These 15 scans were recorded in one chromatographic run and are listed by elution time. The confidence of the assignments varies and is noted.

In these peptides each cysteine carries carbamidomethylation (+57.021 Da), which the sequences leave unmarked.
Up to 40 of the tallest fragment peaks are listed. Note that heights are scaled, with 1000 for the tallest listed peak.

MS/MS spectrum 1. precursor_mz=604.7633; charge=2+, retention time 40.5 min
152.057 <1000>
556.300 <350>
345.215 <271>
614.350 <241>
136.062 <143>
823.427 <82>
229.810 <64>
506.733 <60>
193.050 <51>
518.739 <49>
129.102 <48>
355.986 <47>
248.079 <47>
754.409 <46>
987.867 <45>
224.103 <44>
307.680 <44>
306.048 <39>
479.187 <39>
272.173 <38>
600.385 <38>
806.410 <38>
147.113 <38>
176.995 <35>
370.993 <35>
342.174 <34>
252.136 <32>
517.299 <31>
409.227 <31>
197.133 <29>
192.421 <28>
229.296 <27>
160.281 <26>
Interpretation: DGPSS(+79.97)APATPTK (prob. 0.90); DGPS(+79.97)SAPATPTK (prob. 0.10)
Ion assignments for the first candidate:
- 129.102: y1-H2O
- 147.113: y1
- 307.680: y6^2
- 345.215: y3
- 517.299: y5
- 518.739: y10^2
- 614.350: y6
- 754.409: y8-H3PO4

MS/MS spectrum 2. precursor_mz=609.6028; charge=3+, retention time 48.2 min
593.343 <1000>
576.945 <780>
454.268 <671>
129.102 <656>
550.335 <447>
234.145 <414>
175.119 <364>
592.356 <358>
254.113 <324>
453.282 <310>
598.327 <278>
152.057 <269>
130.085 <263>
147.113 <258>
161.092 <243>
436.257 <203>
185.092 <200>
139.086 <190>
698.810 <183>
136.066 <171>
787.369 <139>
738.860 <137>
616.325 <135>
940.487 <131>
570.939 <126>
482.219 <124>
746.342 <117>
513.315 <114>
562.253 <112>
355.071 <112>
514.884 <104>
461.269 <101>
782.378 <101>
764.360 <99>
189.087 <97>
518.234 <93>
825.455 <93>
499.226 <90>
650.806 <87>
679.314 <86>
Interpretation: SPS(+79.97)DEYKDNLHQVSK (prob. 0.70); S(+79.97)PSDEYKDNLHQVSK (prob. 0.25)
Ion assignments for the first candidate:
- 129.102: y1-H2O
- 130.085: y1-NH3
- 147.113: y1
- 185.092: b2
- 234.145: y2
- 254.113: b3-H3PO4
- 461.269: y4
- 576.945: precursor-H3PO4^3
- 598.327: y5
- 616.325: y10^2
- 698.810: b12-H3PO4^2
- 825.455: y7
- 940.487: y8

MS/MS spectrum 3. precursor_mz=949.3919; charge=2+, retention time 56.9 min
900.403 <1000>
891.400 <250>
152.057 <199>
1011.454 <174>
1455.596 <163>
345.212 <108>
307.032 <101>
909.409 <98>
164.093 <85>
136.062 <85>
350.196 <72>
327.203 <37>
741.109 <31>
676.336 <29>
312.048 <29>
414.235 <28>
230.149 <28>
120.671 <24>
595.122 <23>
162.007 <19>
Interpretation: RAETFAGYDCTNS(+79.97)PTK (prob. 0.85); none of these (prob. 0.15)
Ion assignments:
- 230.149: y2-H2O
- 327.203: y3-H2O
- 345.212: y3
- 414.235: y4-H3PO4
- 676.336: b6
- 900.403: precursor-H3PO4^2
- 1011.454: b9
- 1455.596: b13-H3PO4

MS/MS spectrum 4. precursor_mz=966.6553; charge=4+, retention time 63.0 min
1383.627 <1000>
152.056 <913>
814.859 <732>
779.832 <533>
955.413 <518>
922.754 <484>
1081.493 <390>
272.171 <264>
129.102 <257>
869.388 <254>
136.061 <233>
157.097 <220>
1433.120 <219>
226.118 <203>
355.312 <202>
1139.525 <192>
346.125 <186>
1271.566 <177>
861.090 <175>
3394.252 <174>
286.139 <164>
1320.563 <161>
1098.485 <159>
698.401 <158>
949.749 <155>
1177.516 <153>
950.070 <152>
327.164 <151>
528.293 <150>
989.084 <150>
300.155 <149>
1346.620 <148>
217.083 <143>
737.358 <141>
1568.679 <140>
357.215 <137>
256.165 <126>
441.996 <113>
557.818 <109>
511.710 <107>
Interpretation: unknown

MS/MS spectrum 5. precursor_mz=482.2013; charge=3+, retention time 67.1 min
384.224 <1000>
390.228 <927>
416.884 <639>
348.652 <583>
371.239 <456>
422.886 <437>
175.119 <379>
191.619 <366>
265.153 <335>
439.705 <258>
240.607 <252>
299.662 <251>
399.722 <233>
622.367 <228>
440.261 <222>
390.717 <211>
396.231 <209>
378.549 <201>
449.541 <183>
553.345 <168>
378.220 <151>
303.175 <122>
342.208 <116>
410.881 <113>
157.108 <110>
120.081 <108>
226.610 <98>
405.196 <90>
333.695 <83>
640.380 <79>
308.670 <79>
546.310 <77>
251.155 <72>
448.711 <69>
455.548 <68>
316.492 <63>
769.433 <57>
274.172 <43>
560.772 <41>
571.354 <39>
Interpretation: DMGSRDSASS(+79.97)VPR (prob. 0.40); DMGSRDSAS(+79.97)SVPR (prob. 0.20); DMGSRDS(+79.97)ASSVPR (prob. 0.10); DMGS(+79.97)RDSASSVPR (prob. 0.05); none of these (prob. 0.25)
Ion assignments for the first candidate:
- 157.108: y1-H2O
- 175.119: y1
- 348.652: y6^2
- 371.239: y3
- 440.261: y4-H3PO4
- 449.541: precursor-H3PO4^3

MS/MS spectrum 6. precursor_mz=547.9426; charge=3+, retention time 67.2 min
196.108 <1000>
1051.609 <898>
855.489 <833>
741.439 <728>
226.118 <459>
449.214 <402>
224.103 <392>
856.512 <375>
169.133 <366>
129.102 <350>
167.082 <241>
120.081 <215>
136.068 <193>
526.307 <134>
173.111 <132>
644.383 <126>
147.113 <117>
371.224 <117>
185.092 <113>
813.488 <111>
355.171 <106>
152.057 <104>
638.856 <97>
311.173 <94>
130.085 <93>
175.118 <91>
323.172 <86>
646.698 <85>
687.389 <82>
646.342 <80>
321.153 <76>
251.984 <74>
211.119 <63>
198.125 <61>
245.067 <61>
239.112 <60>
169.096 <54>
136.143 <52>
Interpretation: TS(+79.97)PPQPVNPPRPFK (prob. 0.90); T(+79.97)SPPQPVNPPRPFK (prob. 0.10)
Ion assignments for the first candidate:
- 120.081: imm. F
- 129.102: y1-H2O
- 130.085: y1-NH3
- 147.113: y1
- 311.173: int(PVN)
- 323.172: int(PPQ)
- 371.224: y6^2
- 526.307: y9^2
- 638.856: y11^2
- 644.383: y5
- 687.389: y12^2
- 741.439: y6
- 855.489: y7
- 1051.609: y9

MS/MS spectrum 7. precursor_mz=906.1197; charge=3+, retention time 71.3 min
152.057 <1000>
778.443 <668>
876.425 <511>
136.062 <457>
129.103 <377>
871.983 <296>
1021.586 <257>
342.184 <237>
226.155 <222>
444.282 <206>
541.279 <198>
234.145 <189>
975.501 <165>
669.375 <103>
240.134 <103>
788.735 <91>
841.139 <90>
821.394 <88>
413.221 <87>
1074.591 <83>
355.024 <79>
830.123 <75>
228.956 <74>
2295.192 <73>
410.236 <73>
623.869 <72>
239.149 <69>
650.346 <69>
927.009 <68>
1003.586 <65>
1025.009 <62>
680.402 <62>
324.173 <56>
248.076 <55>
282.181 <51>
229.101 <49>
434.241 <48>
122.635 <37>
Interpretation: MPLAQKPALAPKPTSQT(+79.97)PPAS(+79.97)PLSK (prob. 0.50); MPLAQKPALAPKPTS(+79.97)QTPPAS(+79.97)PLSK (prob. 0.30); MPLAQKPALAPKPT(+79.97)SQTPPAS(+79.97)PLSK (prob. 0.10)
Ion assignments for the first candidate:
- 129.103: y1-H2O
- 226.155: int(KP)
- 229.101: b2
- 234.145: y2
- 282.181: int(PLA)
- 324.173: b3-H2O
- 342.184: b3
- 410.236: int(PLAQ)
- 413.221: b4
- 444.282: y4
- 541.279: b5
- 623.869: b12^2
- 669.375: b6
- 778.443: y8-H3PO4
- 871.983: b17-H3PO4^2
- 876.425: y8
- 975.501: y19-H3PO4^2
- 1021.586: b10

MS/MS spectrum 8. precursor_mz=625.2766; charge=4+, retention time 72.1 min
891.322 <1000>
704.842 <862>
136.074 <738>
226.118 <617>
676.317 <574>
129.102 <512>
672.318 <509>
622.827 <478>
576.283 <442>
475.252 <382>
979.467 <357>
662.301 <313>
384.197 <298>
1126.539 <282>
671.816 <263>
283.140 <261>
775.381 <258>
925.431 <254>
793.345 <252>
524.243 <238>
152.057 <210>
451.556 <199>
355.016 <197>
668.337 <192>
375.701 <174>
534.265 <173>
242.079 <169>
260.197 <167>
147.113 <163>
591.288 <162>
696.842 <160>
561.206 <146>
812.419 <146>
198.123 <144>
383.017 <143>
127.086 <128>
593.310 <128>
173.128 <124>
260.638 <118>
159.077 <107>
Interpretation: APAS(+79.97)PGAGSDAQGPQFGWDHSLHK (prob. 0.90)
Ion assignments:
- 129.102: y1-H2O
- 147.113: y1
- 226.118: int(PGA)
- 283.140: int(QGP)
- 534.265: b7-H3PO4
- 561.206: b6
- 591.288: b8-H3PO4
- 704.842: y12^2
- 793.345: b10-H3PO4
- 891.322: b10
- 979.467: y8
- 1126.539: y9

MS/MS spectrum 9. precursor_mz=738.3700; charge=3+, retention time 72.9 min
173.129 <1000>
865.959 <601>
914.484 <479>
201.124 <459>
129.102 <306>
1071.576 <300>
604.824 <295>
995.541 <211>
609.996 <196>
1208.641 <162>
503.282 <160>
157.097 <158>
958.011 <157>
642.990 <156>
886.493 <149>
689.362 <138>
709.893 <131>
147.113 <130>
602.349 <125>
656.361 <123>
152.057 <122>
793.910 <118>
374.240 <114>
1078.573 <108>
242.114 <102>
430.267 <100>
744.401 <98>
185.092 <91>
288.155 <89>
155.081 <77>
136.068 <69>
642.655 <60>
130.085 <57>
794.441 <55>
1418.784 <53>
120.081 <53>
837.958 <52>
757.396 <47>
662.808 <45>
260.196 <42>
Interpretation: TVSPGSVS(+79.97)PIHGQGQVVENLK (prob. 0.98)
Ion assignments:
- 129.102: y1-H2O
- 130.085: y1-NH3
- 147.113: y1
- 155.081: int(PG)
- 157.097: int(SP-CO)
- 173.129: a2
- 185.092: int(SP)
- 201.124: b2
- 242.114: int(SPG)
- 260.196: y2
- 288.155: b3
- 374.240: y3
- 503.282: y4
- 602.349: y5
- 604.824: y11^2
- 642.655: y18^3
- 709.893: y13^2
- 744.401: y14-H3PO4^2
- 757.396: b16-H3PO4^2
- 865.959: y17-H3PO4^2
- 886.493: y8
- 914.484: y18-H3PO4^2
- 958.011: y19-H3PO4^2
- 1071.576: y10
- 1208.641: y11
- 1418.784: y13

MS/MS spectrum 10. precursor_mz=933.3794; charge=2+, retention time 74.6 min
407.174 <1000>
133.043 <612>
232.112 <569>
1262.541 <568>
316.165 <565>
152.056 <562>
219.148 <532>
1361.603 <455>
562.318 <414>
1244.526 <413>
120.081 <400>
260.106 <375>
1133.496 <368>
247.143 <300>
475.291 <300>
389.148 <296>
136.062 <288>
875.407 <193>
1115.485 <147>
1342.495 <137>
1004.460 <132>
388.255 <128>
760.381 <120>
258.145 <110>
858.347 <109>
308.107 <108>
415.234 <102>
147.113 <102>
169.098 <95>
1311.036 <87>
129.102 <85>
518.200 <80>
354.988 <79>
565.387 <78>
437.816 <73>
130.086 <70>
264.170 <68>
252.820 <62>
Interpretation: VFCVEEEDS(+79.97)ESSLQK (prob. 0.98)
Ion assignments:
- 120.081: imm. F
- 129.102: y1-H2O
- 130.086: y1-NH3
- 133.043: imm. C(cam)
- 147.113: y1
- 219.148: a2
- 232.112: int(CV-CO)
- 247.143: b2
- 258.145: y2-NH3
- 260.106: int(CV)
- 308.107: int(FC)
- 388.255: y3
- 389.148: int(CVE)
- 407.174: b3
- 475.291: y4
- 562.318: y5
- 760.381: y7-H3PO4
- 875.407: y8-H3PO4
- 1004.460: y9-H3PO4
- 1133.496: y10-H3PO4
- 1262.541: y11-H3PO4
- 1342.495: y11-H2O
- 1361.603: y12-H3PO4

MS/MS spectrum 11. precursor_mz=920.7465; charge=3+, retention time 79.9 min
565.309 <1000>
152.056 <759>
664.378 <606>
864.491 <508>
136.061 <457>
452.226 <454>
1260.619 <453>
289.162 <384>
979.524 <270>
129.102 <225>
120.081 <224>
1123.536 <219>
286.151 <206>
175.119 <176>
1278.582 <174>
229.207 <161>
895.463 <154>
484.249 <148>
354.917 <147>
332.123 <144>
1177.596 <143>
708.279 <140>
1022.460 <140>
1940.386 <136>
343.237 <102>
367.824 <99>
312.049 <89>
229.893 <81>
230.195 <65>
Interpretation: ERPTPSLNNNCTTS(+79.97)EDSLVLYNR (prob. 0.75); ERPTPSLNNNCTT(+79.97)SEDSLVLYNR (prob. 0.10); ERPTPSLNNNCT(+79.97)TSEDSLVLYNR (prob. 0.10)
Ion assignments for the first candidate:
- 175.119: y1
- 286.151: b2
- 289.162: y2
- 452.226: y3
- 484.249: b4
- 565.309: y4
- 664.378: y5
- 864.491: y7
- 895.463: b8
- 979.524: y8

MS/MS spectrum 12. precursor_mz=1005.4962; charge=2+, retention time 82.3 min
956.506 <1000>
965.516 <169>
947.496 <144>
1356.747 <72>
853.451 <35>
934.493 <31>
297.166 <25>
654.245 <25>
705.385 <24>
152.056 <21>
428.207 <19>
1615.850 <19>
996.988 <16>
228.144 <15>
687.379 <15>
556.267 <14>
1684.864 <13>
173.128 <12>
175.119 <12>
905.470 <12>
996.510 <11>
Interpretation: RAS(+79.97)MQPIQIAEGTGITTR (prob. 0.90)
Ion assignments:
- 175.119: y1
- 228.144: b2
- 297.166: b3-H3PO4
- 428.207: b4-H3PO4
- 556.267: b5-H3PO4
- 654.245: b5
- 687.379: y7-H2O
- 705.385: y7
- 905.470: y9
- 956.506: precursor-H3PO4^2
- 996.988: precursor-NH3^2
- 1356.747: y13
- 1615.850: y15
- 1684.864: y16-H3PO4

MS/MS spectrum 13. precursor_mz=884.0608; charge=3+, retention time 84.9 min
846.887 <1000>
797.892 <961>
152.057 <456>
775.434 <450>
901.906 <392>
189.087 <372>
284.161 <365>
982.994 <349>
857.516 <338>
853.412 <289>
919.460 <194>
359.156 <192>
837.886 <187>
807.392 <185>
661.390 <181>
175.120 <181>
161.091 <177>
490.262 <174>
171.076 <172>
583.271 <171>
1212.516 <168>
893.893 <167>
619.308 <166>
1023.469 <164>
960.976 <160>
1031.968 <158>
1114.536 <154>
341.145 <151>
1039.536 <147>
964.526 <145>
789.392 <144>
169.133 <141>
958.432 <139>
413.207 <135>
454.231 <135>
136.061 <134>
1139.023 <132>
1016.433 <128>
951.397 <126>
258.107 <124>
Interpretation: STSTLEIQPSRAS(+79.97)PTS(+79.97)DIESVER (prob. 0.55); STSTLEIQPSRAS(+79.97)PT(+79.97)SDIESVER (prob. 0.15); STSTLEIQPS(+79.97)RASPTS(+79.97)DIESVER (prob. 0.10); none of these (prob. 0.20)
Ion assignments for the first candidate:
- 161.091: a2
- 171.076: b2-H2O
- 175.120: y1
- 189.087: b2
- 258.107: b3-H2O
- 359.156: b4-H2O
- 490.262: y4
- 619.308: y5
- 846.887: y15-H3PO4^2
- 1016.433: b18^2
- 1031.968: b19-H3PO4^2
- 1114.536: y10-H3PO4
- 1212.516: y10

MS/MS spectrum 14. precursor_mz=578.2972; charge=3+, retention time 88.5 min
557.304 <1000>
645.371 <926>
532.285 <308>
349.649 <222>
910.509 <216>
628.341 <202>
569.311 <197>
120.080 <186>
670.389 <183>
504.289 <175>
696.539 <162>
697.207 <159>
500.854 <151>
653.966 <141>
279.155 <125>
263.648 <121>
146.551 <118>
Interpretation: RIDFIPVS(+79.97)PAPSPTR (prob. 0.90)
Ion assignments:
- 120.080: imm. F
- 279.155: y5^2
- 504.289: b9-H3PO4^2
- 532.285: b4
- 557.304: y5
- 628.341: y6
- 645.371: b5
- 910.509: b8-H3PO4

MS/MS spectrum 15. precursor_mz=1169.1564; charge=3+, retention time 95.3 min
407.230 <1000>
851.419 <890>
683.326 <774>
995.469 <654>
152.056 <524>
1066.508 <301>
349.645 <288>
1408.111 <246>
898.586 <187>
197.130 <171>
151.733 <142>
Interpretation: (-17.03)-QVLT(+79.97)APGSAGQPRS(+79.97)EDEDSLEEAGSPAPGPCPR (prob. 0.10); (-17.03)-QVLT(+79.97)APGSAGQPRSEDEDS(+79.97)LEEAGSPAPGPCPR (prob. 0.10); (-17.03)-QVLT(+79.97)APGS(+79.97)AGQPRSEDEDSLEEAGSPAPGPCPR (prob. 0.10); (-17.03)-QVLTAPGS(+79.97)AGQPRS(+79.97)EDEDSLEEAGSPAPGPCPR (prob. 0.10); none of these (prob. 0.60)
Ion assignments for the first candidate:
- 407.230: b4-H3PO4
- 683.326: y6
- 851.419: y8
- 995.469: y10
- 1066.508: y11
- 1408.111: y27-H2O^2

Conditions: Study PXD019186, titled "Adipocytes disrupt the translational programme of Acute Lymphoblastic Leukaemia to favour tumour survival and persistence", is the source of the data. The analysed material came from Homo sapiens. The study asks how bone marrow adipocytes change the signalling of acute lymphoblastic leukaemia cells. Nalm-6 cells were co-cultured with 3T3-L1 adipocytes or pre-adipocytes for 24 or 72 h, then profiled by label-free phosphoproteomics. There were two biological replicates per condition, each injected twice. Sample conditions: strain: Nalm-6; material: leukaemia cells isolated from co-culture; health: acute lymphoblastic leukaemia; medium: RPMI 1640 with 10% FBS; extract: phosphopeptides (TiO2 enrichment). Enzyme: trypsin. Measured on Q Exactive.